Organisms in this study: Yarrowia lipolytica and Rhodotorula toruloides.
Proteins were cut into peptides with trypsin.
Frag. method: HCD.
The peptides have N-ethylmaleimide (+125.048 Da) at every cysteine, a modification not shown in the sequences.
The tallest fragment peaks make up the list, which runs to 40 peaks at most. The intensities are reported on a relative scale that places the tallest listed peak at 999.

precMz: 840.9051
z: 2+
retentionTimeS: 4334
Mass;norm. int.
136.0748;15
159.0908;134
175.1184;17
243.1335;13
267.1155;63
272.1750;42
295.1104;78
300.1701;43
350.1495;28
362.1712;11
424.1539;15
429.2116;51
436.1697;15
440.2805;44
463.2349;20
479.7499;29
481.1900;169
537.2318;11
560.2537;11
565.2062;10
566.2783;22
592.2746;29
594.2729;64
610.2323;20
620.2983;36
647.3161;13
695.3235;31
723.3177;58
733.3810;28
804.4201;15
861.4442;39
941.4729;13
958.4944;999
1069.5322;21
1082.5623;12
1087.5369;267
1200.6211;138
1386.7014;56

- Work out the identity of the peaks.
  immonium Y at 136.0748, immonium W at 159.0908, y1 at 175.1184, internal LE at 243.1335, a2 at 267.1155, internal WL-CO at 272.1750, b2 at 295.1104, internal WL at 300.1701, internal YW at 350.1495, internal WLE at 429.2116, internal YWL at 463.2349, y9++ at 479.7499, b3 at 481.1900, a4 at 566.2783, internal YWLE at 592.2746, b4 at 594.2729, y5 at 620.2983, a5 at 695.3235, b5 at 723.3177, y6 at 733.3810, y7 at 804.4201, y8 at 861.4442, y9-NH3 at 941.4729, y9 at 958.4944, y10-H2O at 1069.5322, y10 at 1087.5369, y11 at 1200.6211, y12 at 1386.7014

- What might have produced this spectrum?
  1. MYWLEPGALSQTER (0.99)